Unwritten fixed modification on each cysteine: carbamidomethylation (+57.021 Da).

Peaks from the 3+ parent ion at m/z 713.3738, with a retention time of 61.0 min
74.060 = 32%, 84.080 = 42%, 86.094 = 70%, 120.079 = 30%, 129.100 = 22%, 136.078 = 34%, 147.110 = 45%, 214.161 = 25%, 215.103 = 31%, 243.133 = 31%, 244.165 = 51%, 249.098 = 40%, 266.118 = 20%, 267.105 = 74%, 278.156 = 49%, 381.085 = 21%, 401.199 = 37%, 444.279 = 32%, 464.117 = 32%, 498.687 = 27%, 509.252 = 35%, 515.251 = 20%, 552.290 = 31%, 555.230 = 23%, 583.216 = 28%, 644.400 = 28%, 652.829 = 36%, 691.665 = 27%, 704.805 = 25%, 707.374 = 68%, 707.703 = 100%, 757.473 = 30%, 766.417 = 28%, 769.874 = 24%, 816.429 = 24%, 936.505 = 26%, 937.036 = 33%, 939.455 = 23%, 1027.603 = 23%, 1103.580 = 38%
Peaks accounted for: 74.060 is y1 2+, 84.080 is immonium K-NH3, 86.094 is immonium L/I, 249.098 is b2-H2O, 267.105 is b2, 278.156 is y2, 552.290 is y10 2+, 707.374 is p-H2O 3+, 707.703 is p-NH3 3+, 766.417 is y14 2+, 936.505 is y17 2+, 1103.580 is y10
Ranking: {"EHQIVDTLVGPSLKDEVMK": "probable, 90%"}
Modified residues: none
Calculated mass: 2137.1089 Da
Mass error: -4.4 ppm
Bonds covered: 5 of 18
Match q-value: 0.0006
Precursor neutral mass: 2137.100 Da
Stretches of unproven order: E1-H2, Q3-V5, D6-V9, G10-V17

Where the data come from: Sample origin: Morus alba. Experimental condition: material: suspension culture cells; extract: total protein, phenol extraction, tryptic digest; time: 24 h. The enzyme used for digestion was trypsin. Fragmentation: CID; instrument: 6550 iFunnel Q-TOF LC/MS.